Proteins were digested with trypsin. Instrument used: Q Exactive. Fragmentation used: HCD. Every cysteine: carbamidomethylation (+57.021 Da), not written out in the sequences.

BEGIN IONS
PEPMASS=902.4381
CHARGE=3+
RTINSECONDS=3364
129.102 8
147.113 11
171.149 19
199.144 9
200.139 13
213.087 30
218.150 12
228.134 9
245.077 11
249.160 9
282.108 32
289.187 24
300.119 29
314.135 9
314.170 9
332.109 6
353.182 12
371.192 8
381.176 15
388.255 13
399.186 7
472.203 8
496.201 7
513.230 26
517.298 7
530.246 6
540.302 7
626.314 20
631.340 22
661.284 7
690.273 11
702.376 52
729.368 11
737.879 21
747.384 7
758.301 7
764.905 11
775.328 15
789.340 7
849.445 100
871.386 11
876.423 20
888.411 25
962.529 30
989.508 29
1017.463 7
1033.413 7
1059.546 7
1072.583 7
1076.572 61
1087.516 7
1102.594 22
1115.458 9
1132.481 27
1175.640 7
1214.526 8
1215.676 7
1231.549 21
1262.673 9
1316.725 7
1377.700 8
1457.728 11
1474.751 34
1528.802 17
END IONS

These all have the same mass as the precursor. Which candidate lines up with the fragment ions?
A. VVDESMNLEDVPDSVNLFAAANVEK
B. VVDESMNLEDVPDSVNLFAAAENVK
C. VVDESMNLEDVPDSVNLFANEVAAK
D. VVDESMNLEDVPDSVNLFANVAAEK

VVDESMNLEDVPDSVNLFANEVAAK, listed as C. Count the b and y ions that match: 20 for A, 20 for B, 24 for C and 21 for D.

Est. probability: 0.99
What each peak is: 129.102 y1-18 | 147.113 y1 | 171.149 a2 | 199.144 b2 | 200.139 y2-18 | 213.087 int PD | 218.150 y2 | 228.134 int NL | 245.077 int DE | 282.108 int PDS-18 | 289.187 y3 | 300.119 int PDS | 314.170 b3 | 332.109 int DES | 371.192 int EVAA | 388.255 y4 | 399.186 int VPDS | 472.203 int NLED | 513.230 int PDSVN | 517.298 y5 | 530.246 b5 | 626.314 int PDSVNL | 631.340 y6 | 661.284 b6 | 702.376 y7 | 729.368 y14-17^2 | 737.879 y14^2 | 758.301 b7-17 | 775.328 b7 | 849.445 y8 | 871.386 b8-17 | 888.411 b8 | 962.529 y9 | 1017.463 b9 | 1059.546 y10-17 | 1076.572 y10 | 1115.458 b10-17 | 1132.481 b10 | 1175.640 y11 | 1214.526 b11-17 | 1231.549 b11 | 1262.673 y12 | 1377.700 y13 | 1457.728 y14-17 | 1474.751 y14
Further peaks fit a co-eluting peptide: YLPDTLLLEECGLLR [z=2] - 747.384 y6 | 876.423 y7 | 989.508 y8 | 1102.594 y9 | 1215.676 y10 | 1316.725 y11 | 1528.802 y13